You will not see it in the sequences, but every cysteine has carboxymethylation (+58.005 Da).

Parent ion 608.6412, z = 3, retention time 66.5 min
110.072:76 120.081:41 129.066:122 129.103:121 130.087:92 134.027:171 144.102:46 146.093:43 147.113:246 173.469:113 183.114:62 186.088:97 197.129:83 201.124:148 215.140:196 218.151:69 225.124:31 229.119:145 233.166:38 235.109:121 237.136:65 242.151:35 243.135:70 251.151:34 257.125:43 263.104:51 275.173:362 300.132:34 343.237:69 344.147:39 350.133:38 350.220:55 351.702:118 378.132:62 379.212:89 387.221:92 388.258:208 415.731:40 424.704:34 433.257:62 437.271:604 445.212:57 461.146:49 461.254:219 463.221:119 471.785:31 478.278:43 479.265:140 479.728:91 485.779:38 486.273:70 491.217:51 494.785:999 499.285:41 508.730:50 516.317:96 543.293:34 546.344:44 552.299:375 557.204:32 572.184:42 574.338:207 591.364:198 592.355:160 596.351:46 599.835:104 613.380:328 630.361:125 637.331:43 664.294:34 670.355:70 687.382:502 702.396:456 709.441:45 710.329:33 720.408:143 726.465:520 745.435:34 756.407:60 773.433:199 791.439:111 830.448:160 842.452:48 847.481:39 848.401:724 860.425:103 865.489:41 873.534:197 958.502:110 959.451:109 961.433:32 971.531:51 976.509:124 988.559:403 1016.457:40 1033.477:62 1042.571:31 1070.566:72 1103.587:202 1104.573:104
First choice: EIVHIQAGQCGNQIGAK [50%]; EIVHLQAGQCGNQIGAK [50%]
The I/L forms fit the peaks equally well.
Measured neutral mass: 1822.902 Da
What each peak is under the best match:
mz,ion
147.113,y1
218.151,y2
275.173,y3
388.258,y4
516.317,y5
630.361,y6
687.382,y7
848.401,y8
424.704,y8++
1033.477,y10
243.135,b2
479.265,b4
592.355,b5
720.408,b6
791.439,b7
129.103,y1-H2O
130.087,y1-NH3
201.124,y2-NH3
499.285,y5-NH3
670.355,y7-NH3
1016.457,y10-NH3
508.730,y10-NH3++
225.124,b2-H2O
461.254,b4-H2O
574.338,b5-H2O
702.396,b6-H2O
351.702,b6-H2O++
773.433,b7-H2O
387.221,b7-H2O++
830.448,b8-H2O
415.731,b8-H2O++
710.329,b13-NH3++
215.140,a2
129.066,internal AG
186.088,internal GQ
237.136,internal VH
242.151,internal IQ
251.151,internal HI
257.125,internal QAG
300.132,internal GNQ
350.220,internal IVH
379.212,internal HIQ
461.146,internal QCGN
478.278,internal VHIQ
110.072,H immonium

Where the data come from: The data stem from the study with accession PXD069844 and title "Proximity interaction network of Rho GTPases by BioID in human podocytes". Material from Homo sapiens was analysed. Doxycycline-induced BirA-Rho GTPase, 50 uM biotin 16 h, RIPA lysis, streptavidin pulldown, gel stacking band, trypsin digestion, nanoLC 3 h gradient, Orbitrap Fusion HCD, Mascot search. Experimental condition: material: immortalized podocytes, streptavidin pulldown; treatment: BioID bait Rac1; genotype: nucleotide-free mutant. The peptides result from digestion with trypsin. Mass spectrometer: Orbitrap Fusion.